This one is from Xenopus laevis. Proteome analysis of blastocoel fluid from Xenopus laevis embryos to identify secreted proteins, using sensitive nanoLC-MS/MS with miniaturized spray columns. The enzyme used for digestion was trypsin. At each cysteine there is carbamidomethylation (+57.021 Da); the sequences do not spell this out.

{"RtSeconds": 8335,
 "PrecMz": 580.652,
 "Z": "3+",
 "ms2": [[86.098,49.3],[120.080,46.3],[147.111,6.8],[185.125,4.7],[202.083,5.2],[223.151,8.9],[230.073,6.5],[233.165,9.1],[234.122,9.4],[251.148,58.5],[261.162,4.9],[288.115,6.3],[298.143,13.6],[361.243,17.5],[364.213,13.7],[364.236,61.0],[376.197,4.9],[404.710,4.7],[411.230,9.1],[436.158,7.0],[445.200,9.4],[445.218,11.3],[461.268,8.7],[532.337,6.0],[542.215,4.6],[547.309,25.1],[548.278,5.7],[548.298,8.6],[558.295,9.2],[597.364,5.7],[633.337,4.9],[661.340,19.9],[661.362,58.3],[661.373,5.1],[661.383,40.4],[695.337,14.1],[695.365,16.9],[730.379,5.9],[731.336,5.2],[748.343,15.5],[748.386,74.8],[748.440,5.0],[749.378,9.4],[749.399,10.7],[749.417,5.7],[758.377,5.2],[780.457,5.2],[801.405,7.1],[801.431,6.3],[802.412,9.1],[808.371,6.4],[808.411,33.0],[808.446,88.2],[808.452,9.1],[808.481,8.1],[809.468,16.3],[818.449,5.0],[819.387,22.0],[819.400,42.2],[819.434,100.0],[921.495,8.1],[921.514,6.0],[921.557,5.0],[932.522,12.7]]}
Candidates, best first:
  IHIPAEFLASNGETIK [high, 99%]
Modified residues: none
Calculated monoisotopic mass: 1738.9254 Da
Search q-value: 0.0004
Taxon: Xenopus laevis
Precursor neutral mass: 1738.934 Da
Residues the ladder does not order: I1-H2, P4-A5, S10-N11, G12-E13, T14-I15
Labelled peaks: y1 147.111 | y3 361.243 | y5 547.309 | y7 748.386 | y8 819.434 | y9 932.522 | b2 251.148 | b3 364.236 | b5 532.337 | b6 661.362 | b7 808.446 | b7 2+ 404.710 | b8 921.514 | b8 2+ 461.268 | y7-H2O 730.379 | y7-NH3 731.336 | y8-H2O 801.405 | y8-NH3 802.412 | a2 223.151 | int(LA) 185.125 | int(SN) 202.083 | int(FL-CO) 233.165 | int(FL) 261.162 | int(GET) 288.115 | int(PAE) 298.143 | int(IPAE) 411.230 | int(PAEFL) 558.295 | imm. L/I 86.098 | imm. F 120.080 | y7 iso1 749.378 | y7 iso1 749.399